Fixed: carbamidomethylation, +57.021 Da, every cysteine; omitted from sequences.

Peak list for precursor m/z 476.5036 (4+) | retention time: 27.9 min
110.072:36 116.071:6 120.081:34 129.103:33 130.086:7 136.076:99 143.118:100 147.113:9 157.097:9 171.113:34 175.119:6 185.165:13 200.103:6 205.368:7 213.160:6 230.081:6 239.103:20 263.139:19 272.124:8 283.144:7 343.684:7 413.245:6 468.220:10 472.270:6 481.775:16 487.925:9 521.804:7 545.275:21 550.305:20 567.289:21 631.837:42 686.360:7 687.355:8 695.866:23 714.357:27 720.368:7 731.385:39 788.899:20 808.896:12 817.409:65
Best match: AVVGDAQYHHFRHRLP
How sure: almost certain, 99%
Modifications: none | Calculated monoisotopic mass: 1901.9761 Da | Explained intensity: 77% | Bonds covered: 10 of 15 | Protein: Galectin-7 (LGALS7, P47929) | Residues: 100-115 | Species: Homo sapiens
Annotation:
110.072 36 immonium H
116.071 6 y(1)+
120.081 34 immonium F
129.103 33 VG-CO internal
130.086 7 unknown
136.076 99 immonium Y
143.118 100 a(2)+
147.113 9 unknown
157.097 9 VG internal
171.113 34 b(2)+
175.119 6 unknown
185.165 13 unknown
200.103 6 AQ internal
205.368 7 unknown
213.160 6 unknown
230.081 6 unknown
239.103 20 unknown
263.139 19 unknown
272.124 8 VGD internal
283.144 7 unknown
343.684 7 unknown
413.245 6 y(6)++
468.220 10 unknown
472.270 6 unknown
481.775 16 y(7)++
487.925 9 y(11)+++
521.804 7 unknown
545.275 21 y(13)+++
550.305 20 y(8)++
567.289 21 unknown
631.837 42 y(9)++
686.360 7 unknown
687.355 8 y(10)-NH3++
695.866 23 y(10)++
714.357 27 unknown
720.368 7 unknown
731.385 39 y(11)++
788.899 20 y(12)++
808.896 12 y(13)-NH3++
817.409 65 y(13)++

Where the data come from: This sample is of Homo sapiens origin. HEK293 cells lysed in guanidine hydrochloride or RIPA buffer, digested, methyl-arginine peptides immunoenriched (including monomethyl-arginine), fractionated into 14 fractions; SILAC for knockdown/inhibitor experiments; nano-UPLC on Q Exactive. Recorded for this sample: strain: HEK293; material: cells; method: SILAC labelling; fraction: 01. Fragmentation used: HCD.